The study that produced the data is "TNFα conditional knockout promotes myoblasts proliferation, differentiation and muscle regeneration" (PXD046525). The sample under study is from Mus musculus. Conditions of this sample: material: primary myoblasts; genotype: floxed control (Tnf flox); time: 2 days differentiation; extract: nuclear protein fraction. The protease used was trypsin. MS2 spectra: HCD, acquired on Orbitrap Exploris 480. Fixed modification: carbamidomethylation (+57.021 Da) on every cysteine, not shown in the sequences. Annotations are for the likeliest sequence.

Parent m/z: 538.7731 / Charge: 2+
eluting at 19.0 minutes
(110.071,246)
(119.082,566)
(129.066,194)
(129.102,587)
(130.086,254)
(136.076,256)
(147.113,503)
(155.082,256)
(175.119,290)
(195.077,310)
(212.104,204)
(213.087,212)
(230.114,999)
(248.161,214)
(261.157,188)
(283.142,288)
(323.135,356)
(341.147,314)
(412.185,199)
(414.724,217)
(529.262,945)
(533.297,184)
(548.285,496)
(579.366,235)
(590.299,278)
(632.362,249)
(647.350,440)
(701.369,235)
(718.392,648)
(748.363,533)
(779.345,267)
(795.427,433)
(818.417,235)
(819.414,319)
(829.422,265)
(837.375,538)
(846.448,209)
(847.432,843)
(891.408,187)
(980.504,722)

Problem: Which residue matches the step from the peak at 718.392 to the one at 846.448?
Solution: It works out to 128.056, which fits glutamine (Q) (residue mass 128.059).

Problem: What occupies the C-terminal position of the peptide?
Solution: K (lysine).

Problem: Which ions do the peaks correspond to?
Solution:
147.113 y1
248.161 y2
548.285 y4
647.350 y5
718.392 y6
846.448 y7
529.262 b5
129.102 y1-H2O
130.086 y1-NH3
701.369 y6-NH3
829.422 y7-NH3
414.724 y7-H2O^2
213.087 b2-H2O
341.147 b3-H2O
412.185 b4-H2O

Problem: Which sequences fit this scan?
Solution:
* ETQAVNWTK (0.99)